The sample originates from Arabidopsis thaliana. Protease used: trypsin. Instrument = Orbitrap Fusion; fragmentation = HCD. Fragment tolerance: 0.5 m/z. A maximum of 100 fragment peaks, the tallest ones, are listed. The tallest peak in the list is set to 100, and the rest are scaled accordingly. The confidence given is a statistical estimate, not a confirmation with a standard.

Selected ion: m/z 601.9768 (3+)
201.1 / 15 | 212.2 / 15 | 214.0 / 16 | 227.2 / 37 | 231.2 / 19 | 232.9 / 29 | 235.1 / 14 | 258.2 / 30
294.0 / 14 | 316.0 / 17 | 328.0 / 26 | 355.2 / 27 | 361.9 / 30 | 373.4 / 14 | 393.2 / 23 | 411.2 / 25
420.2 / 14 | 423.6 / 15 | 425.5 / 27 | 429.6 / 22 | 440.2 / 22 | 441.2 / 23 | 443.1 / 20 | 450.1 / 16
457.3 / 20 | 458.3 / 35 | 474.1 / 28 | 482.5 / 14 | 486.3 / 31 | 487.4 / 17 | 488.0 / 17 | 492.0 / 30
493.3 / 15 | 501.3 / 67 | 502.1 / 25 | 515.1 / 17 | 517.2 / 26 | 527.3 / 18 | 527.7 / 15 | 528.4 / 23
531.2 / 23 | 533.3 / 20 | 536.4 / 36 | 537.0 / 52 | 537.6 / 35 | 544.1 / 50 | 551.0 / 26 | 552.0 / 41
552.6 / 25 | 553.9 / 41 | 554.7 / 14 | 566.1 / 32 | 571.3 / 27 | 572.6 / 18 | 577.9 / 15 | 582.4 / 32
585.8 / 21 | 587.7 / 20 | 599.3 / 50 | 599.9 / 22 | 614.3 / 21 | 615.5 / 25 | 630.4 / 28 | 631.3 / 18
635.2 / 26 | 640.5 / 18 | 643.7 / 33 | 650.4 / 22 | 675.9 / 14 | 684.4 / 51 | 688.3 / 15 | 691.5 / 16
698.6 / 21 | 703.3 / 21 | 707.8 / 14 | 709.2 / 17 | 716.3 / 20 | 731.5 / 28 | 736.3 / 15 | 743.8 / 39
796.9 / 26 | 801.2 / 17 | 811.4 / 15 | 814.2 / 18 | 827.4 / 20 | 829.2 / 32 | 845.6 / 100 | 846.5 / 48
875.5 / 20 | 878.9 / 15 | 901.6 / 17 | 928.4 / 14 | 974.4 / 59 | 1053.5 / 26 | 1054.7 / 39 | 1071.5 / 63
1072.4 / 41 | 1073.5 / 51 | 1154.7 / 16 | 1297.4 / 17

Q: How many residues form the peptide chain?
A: The peptide is 16 residues long.

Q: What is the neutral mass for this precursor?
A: First m/z − 1.00728, then × 3: 1802.909 Da.

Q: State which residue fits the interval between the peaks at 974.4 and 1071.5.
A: Gap: 97.1 | Match: proline (P) | Residue mass: 97.1

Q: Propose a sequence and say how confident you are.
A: VNSSIMTPENTELIQK (prob. 99%)

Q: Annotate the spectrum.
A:
* 214.0 = b2
* 258.2 = y2-NH3
* 488.0 = y8²⁺
* 501.3 = y4 or b5
* 536.4 = y9²⁺
* 614.3 = b6-H2O
* 630.4 = y5
* 709.2 = y12²⁺ or b13²⁺
* 731.5 = y6
* 829.2 = b15²⁺
* 845.6 = y7
* 846.5 = y7 M+1
* 974.4 = y8
* 1071.5 = y9
* 1072.4 = y9 M+1
* 1073.5 = b10

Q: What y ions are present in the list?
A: y5, y6, y7, y8 and y9.

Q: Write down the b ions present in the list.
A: b2, b10 and b15.